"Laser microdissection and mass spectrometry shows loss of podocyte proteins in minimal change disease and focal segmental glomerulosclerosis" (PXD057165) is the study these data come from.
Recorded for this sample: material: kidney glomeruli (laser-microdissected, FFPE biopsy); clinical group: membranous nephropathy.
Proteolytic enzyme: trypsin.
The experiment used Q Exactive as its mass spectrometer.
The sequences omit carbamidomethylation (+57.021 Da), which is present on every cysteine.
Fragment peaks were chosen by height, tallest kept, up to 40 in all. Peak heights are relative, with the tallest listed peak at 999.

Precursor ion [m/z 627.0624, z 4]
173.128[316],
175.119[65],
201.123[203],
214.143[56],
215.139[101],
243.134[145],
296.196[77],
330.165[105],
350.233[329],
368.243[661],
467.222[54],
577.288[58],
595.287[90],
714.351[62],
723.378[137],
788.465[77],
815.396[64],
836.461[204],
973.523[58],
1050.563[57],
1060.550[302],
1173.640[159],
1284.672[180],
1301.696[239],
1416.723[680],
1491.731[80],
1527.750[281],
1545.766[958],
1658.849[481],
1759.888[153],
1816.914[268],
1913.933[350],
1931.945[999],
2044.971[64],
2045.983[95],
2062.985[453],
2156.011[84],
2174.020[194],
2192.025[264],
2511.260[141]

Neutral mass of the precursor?
2504.220 Da, i.e. (m/z − 1.00728) × 4.

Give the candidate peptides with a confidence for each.
ISIEMN[+0.9840]GTLEDQLSHLKQYER (confidence 95%)

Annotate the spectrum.
a2	173.13
y1	175.12
b2	201.12
TL internal	215.14
IE internal	243.13
b3-H2O	296.20
SIE internal	330.17
y3	467.22
y4	595.29
y5	723.38
y6	836.46
y7	973.52
y8	1060.55
y9	1173.64
y10-NH3	1284.67
y10	1301.70
y11	1416.72
y12-H2O	1527.75
y12	1545.77
y13	1658.85
y14	1759.89
y15	1816.91
y16-H2O	1913.93
y16	1931.95
y17-H2O	2044.97
y17-H2O isotope	2045.98
y17	2062.99
y18-H2O	2174.02
y18	2192.03

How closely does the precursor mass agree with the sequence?
Calculated m/z 627.0627 implies an error of -0.5 ppm.